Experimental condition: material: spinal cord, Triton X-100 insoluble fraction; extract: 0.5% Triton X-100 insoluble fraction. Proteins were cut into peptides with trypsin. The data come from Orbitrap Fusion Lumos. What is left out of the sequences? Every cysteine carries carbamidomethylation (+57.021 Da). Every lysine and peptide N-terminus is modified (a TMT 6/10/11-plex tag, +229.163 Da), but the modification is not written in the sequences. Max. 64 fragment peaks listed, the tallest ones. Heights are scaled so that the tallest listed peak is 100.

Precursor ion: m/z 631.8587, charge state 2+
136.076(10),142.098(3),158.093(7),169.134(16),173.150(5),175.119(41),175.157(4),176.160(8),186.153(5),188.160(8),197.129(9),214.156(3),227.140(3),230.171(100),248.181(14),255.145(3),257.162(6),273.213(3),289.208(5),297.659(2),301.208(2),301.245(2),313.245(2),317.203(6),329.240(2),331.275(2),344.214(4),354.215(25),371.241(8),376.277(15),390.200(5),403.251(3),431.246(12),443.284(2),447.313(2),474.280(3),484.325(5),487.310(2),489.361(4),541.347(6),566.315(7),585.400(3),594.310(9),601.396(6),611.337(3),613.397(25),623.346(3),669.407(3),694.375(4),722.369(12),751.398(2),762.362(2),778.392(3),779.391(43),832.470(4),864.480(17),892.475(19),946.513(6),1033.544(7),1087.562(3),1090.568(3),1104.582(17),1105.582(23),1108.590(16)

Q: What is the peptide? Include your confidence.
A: SNYQGLPVR 99%

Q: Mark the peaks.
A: immonium Y = 136.076 | y1-NH3+ = 158.093 | y1+ = 175.119 | cleaved tag = 230.171 | y2-NH3+ = 257.162 | a1+ = 289.208 | b1+ = 317.203 | y3-NH3+ = 354.215 | y3+ = 371.241 | a2+ = 403.251 | b2+ = 431.246 | y4+ = 484.325 | y5+ = 541.347 | a3+ = 566.315 | b3+ = 594.310 | precursor-NH3++ = 623.346 | y6+ = 669.407 | a4+ = 694.375 | b4+ = 722.369 | a5+ = 751.398 | b5-NH3+ = 762.362 | b5+ = 779.391 | y7+ = 832.470 | a6+ = 864.480 | b6+ = 892.475 | y8+ = 946.513

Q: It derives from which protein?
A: SRSF protein kinase 2 (Srpk2, O54781), residues 178 to 186.

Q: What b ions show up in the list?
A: b1, b2, b3, b4, b5 and b6.

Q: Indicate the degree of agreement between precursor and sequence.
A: Since the calculated m/z is 631.8564, the error works out to +3.7 ppm.